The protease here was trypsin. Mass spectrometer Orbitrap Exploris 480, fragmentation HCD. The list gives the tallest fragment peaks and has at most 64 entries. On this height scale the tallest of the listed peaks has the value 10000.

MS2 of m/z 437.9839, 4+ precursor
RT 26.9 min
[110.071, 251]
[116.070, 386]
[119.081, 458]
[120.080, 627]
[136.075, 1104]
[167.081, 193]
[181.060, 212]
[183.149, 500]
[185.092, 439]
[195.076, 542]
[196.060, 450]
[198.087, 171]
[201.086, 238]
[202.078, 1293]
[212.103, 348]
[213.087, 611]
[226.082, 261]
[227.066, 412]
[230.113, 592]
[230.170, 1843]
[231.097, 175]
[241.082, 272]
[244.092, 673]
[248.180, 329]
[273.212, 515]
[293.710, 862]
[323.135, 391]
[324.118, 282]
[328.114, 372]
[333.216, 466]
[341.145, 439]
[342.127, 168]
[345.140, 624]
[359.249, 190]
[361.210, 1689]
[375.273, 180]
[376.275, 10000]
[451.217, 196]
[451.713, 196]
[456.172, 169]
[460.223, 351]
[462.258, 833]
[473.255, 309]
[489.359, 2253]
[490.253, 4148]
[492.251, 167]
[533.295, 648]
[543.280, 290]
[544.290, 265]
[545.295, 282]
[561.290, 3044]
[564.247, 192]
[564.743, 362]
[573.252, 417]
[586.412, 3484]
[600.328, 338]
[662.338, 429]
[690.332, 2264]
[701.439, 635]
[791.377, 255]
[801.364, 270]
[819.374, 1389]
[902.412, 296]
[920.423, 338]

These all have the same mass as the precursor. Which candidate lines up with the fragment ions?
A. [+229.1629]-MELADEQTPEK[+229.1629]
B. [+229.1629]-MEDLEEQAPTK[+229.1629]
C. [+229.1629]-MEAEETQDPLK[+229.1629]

C, sequence [+229.1629]-MEAEETQDPLK[+229.1629]. Matching the b and y ions to the spectrum gives 3 for A, 3 for B and 11 for C.

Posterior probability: 99%
Fragment matches:
ion	m/z
int(DP-CO)	185.092
int(EA)	201.086
int(TQ-H2O)	212.103
int(DP)	213.087
int(TQ)	230.113
intact tag	230.170
int(ET)	231.097
int(QD)	244.092
y3 2+	293.710
a1	333.216
int(QDP)	341.145
int(TQD)	345.140
y1-NH3	359.249
b1	361.210
y1	376.275
a2	462.258
y2	489.359
b2	490.253
a3	533.295
b3-H2O	543.280
b3	561.290
y3	586.412
a4	662.338
b4	690.332
y4	701.439
a5	791.377
b5-H2O	801.364
b5	819.374
b6-H2O	902.412
b6	920.423